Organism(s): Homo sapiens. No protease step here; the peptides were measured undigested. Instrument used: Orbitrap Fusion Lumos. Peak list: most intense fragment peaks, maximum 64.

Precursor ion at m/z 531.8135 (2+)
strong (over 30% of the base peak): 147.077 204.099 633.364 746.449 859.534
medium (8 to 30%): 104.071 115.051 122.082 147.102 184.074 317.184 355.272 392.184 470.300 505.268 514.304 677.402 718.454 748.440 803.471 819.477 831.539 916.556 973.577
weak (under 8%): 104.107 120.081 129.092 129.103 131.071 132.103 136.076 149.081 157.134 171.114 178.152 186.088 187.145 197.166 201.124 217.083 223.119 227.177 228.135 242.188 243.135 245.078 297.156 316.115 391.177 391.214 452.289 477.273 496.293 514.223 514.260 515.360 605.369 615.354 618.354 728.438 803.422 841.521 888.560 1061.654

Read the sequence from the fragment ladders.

Precursor m/z 531.8135, charge 2+, neutral mass 1061.612 Da.

y series, C-terminal residue first, counted from water plus a proton (19.018):
y(n) 147.077: +128.059 = possibly Q, or A + G (order not shown)
y(n) 204.099: +57.022 = G
y(n) 317.184: +113.085 = L/I
MH+ - last y ion: 745.44 = a gap, not read here

b series (read from the N-terminus; start 1.007, a proton):
b2 242.188: +241.181 = possibly K + L/I (order not shown)
b3 355.272: +113.084 = L/I
b4 470.300: +115.028 = D
b5 633.364: +163.064 = Y
b6 746.449: +113.085 = L/I
b7 859.534: +113.085 = L/I
b8 916.556: +57.022 = G
b9 973.577: +57.021 = G
From the last b ion up to MH+ less water: 71.03 = A

These singly charged ions give only part of the sequence: [gap 241.181]LDYLLGGA. Leu and Ile weigh the same, so both are written L.

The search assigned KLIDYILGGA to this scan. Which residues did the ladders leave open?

241.181 = KL (calculated 241.179)
The peptide's calculated mass is 1061.612 Da.

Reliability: firm, 99%
Interpreted peaks: 147.077 y2, 204.099 y3, 317.184 y4, 242.188 b2, 355.272 b3, 470.300 b4, 633.364 b5, 746.449 b6, 859.534 b7, 916.556 b8, 973.577 b9, 186.088 y3-H2O, 452.289 b4-H2O, 615.354 b5-H2O, 728.438 b6-H2O, 841.521 b7-H2O, 605.369 a5, 718.454 a6, 831.539 a7, 888.560 a8, 115.051 int. GG, 171.114 int. LG, 227.177 int. LI, 228.135 int. LGG, 392.184 int. IDY, 505.268 int. LIDY, 136.076 imm(Y)